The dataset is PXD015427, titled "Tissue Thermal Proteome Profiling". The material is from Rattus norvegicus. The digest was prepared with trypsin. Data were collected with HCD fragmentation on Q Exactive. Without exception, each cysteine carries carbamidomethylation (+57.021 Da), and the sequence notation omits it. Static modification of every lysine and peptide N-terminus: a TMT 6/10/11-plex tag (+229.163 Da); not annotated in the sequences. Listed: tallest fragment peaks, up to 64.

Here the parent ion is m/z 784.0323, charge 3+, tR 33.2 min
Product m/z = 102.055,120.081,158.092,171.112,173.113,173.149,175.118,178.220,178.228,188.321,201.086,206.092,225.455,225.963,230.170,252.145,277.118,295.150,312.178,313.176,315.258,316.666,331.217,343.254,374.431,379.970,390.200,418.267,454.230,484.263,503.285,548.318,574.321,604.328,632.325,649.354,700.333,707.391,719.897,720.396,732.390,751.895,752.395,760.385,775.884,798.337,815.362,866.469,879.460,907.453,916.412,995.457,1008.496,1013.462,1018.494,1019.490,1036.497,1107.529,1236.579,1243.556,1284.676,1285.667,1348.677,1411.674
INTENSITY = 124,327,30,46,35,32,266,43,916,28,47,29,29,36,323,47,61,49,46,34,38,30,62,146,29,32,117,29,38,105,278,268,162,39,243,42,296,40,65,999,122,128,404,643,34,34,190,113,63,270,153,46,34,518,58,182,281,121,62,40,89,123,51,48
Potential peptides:
  ICEQFEAETPTDSEATHR	near certain, 99%
Formula: C95[13C]4H153N26[15N]O37S; Bond coverage: 15 of 17; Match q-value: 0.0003; Residues whose order the peaks leave open: S13-E14, A15-T16
Peaks accounted for: 102.055 immonium E | 120.081 immonium F | 158.092 y1-NH3 | 175.118 y1 | 201.086 int. EA | 230.170 intact tag | 277.118 int. FE | 295.150 y2-NH3 | 312.178 y2 | 315.258 a1 | 343.254 b1 | 484.263 y4 | 503.285 b2 | 604.328 a3 | 632.325 b3 | 700.333 y6 | 732.390 a4 | 760.385 b4 | 798.337 y7-NH3 | 815.362 y7 | 879.460 a5 | 907.453 b5 | 916.412 y8 | 995.457 y9-H2O | 1008.496 a6 | 1013.462 y9 | 1018.494 b6-H2O | 1036.497 b6 | 1107.529 b7 | 1236.579 b8 | 1243.556 y11